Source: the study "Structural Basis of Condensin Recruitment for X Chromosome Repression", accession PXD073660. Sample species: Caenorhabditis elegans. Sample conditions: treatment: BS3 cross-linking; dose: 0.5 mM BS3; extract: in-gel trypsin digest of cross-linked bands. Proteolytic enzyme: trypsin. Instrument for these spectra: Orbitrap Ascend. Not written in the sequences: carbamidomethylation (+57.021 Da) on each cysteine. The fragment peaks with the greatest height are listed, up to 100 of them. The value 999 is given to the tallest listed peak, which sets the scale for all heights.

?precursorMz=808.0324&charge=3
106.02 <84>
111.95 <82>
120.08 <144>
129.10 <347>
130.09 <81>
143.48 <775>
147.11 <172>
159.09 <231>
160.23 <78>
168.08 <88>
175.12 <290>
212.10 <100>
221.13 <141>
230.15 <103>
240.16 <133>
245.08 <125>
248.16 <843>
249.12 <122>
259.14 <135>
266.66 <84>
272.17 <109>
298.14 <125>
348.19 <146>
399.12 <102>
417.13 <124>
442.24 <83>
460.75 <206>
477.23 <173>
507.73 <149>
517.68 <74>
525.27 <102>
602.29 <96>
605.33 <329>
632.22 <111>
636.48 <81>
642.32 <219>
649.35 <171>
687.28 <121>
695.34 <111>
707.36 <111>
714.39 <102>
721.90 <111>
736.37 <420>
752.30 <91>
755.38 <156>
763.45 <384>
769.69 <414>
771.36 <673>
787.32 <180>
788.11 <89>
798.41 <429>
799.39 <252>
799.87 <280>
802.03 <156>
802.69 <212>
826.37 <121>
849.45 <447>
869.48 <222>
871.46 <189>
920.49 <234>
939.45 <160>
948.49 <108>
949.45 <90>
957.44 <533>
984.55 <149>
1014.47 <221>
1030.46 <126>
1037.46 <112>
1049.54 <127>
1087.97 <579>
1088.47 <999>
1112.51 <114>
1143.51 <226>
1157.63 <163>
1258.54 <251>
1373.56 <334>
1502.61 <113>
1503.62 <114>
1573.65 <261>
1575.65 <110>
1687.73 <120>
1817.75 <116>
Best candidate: N[Deamidated]GIRAEEWGEDDEAIMKNDTK [confident, 98%]
Modified residues: deamidation on N1 | Formula: C100H156N28O40S | Calculated mass: 2421.0754 Da | Error: -0.0 ppm | Bond coverage: 17 of 20 | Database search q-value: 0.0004 | Residues the ladder does not order: G2-R4, A5-E6
Marked peaks:
129.10,y1-H2O
130.09,y1-NH3
147.11,y1
159.09,imm(W)
230.15,y2-H2O
245.08,internal-ED
248.16,y2
417.13,internal-GEDD
442.24,b4
460.75,y8^2+
477.23,y4
507.73,b9^2+
525.27,y9^2+
605.33,y5
642.32,b6
687.28,b12^2+
736.37,y6
769.69,y20^3+
771.36,b7
787.32,b14^2+
802.03,prec-H2O^3+
826.37,y14^2+
849.45,y7
920.49,y8
939.45,b8-H2O
957.44,b8
1014.47,b9
1030.46,b18^2+
1049.54,y9
1087.97,b19^2+
1088.47,b19^2+ isotope
1143.51,b10
1258.54,b11
1373.56,b12
1502.61,b13
1503.62,b13 isotope
1573.65,b14
1817.75,b16